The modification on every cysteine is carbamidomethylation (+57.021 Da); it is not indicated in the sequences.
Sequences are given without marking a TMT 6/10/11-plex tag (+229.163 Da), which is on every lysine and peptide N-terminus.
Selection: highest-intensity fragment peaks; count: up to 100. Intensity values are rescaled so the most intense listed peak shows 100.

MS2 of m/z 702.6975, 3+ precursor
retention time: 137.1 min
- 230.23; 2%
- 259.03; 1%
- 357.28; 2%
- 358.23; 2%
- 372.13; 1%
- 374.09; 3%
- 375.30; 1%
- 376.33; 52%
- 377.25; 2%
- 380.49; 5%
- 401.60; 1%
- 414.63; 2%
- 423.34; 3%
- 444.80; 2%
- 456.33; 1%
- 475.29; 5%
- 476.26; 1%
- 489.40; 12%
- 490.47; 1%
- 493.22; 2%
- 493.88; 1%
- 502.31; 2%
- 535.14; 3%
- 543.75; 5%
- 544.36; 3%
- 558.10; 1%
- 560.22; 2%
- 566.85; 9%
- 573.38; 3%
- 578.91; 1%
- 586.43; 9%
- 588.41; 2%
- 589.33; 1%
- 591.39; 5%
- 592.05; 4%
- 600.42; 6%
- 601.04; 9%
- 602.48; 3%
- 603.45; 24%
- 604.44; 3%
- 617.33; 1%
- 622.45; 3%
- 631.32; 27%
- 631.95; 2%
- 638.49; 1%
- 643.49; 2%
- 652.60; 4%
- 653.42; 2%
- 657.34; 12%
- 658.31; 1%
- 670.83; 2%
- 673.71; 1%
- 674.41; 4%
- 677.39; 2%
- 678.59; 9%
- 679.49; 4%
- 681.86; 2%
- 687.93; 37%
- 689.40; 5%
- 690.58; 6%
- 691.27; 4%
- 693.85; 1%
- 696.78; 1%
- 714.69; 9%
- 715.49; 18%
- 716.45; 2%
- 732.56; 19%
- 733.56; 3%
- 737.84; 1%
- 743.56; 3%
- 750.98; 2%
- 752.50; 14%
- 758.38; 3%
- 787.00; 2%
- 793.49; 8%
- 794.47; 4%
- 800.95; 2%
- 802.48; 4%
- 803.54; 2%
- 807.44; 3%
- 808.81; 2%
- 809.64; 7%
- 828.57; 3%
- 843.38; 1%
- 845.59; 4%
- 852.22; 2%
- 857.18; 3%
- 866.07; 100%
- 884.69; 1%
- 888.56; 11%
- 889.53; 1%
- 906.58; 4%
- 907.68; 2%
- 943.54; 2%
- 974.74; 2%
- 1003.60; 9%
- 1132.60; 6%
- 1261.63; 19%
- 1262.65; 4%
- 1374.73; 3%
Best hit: QTNEWDEEIENLK - 99%
Mods: only the fixed ones
Formula: C86[13C]8H146N20[15N]2O32
Theoretical neutral mass: 2105.0683 Da
Share of listed intensity explained: 68%
Backbone bonds with an ion: 9 of 12
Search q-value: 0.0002
Organism: Homo sapiens
Measured neutral mass: 2105.071 Da
Order taken from the database: Q1-N3, E4-W5
Annotated peaks: 376.33 (y1), 489.40 (y2), 603.45 (y3), 732.56 (y4), 845.59 (y5), 423.34 (y5^2), 573.38 (b3), 888.56 (b5), 1003.60 (b6), 1132.60 (b7), 566.85 (b7^2), 1261.63 (b8), 631.32 (b8^2), 1374.73 (b9), 687.93 (b9^2), 752.50 (b10^2), 809.64 (b11^2), 866.07 (b12^2), 586.43 (y3-NH3), 715.49 (y4-NH3), 828.57 (y5-NH3), 601.04 (y8-H2O^2), 622.45 (b8-H2O^2), 674.41 (a4), 377.25 (y1 iso1), 490.47 (y2 iso1), 604.44 (y3 iso1), 716.45 (y4-NH3 iso1), 733.56 (y4 iso1), 889.53 (b5 iso1), 1262.65 (b8 iso1)

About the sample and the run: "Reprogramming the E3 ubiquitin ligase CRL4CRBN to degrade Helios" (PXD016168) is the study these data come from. The sample material stems from Homo sapiens. The sample: run type: fraction series; strain: Jurkat; material: cells; health: T-cell acute lymphoblastic leukemia cell line; time: 4 hours; tmt channels: vehicle (DMSO) x3, ALV1 1 µM, ALV2 1 µM; fraction: 16. Enzyme: trypsin. Fragment spectra were generated by CID and measured on Orbitrap Fusion Lumos. MS2 resolution: low (0.5 m/z tolerance).